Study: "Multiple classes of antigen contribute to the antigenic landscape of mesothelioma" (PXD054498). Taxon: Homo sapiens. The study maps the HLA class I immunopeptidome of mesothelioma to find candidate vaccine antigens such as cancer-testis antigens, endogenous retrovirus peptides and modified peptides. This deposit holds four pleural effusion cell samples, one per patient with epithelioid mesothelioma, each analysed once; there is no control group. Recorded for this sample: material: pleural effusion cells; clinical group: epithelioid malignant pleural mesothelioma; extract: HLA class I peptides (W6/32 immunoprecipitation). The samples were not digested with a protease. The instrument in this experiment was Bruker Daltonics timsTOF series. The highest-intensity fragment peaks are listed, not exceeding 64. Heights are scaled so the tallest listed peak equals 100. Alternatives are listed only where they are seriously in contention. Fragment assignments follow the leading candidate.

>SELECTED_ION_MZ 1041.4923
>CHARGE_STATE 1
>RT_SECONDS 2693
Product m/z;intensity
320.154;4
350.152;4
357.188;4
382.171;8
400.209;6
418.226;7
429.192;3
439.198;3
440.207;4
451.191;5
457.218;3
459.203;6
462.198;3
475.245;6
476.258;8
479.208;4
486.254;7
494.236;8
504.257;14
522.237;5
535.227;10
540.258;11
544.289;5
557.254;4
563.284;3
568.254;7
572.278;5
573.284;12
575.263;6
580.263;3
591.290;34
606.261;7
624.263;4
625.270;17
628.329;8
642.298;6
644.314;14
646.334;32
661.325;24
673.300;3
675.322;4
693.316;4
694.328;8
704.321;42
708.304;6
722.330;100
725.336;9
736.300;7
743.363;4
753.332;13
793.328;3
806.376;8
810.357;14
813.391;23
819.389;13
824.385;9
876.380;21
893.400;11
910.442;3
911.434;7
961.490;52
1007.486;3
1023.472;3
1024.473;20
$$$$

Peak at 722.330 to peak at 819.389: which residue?
Subtraction gives 97.059, which matches the residue mass of proline (P) (97.053).

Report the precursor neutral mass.
The calculation (m/z − 1.00728) × 1 returns 1040.485 Da.

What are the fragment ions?
  722.330 b6
  704.321 b6-H2O
  591.290 b5
  813.391 y7
  876.380 b8
  1024.473 precursor-NH3
  504.257 b4
  819.389 b7
  573.284 b5-H2O
  893.400 y8-NH3
  494.236 internal KFSM
  694.328 a6
  476.258 a4
  486.254 b4-H2O
  451.191 y4
  357.188 b3
  320.154 y3
  1023.472 precursor-H2O
  910.442 y8

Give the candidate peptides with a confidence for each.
{"MPKFSMPGF": "99%"}

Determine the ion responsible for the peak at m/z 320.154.
The identity of the m/z 320.154 peak is y3: the last 3 residues (PGF), charge 1+.

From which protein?
Neuroblast differentiation-associated protein AHNAK (AHNAK, Q09666), residues 882 to 890.

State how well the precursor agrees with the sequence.
The deviation from the calculated m/z of 1041.4896 is +2.6 ppm.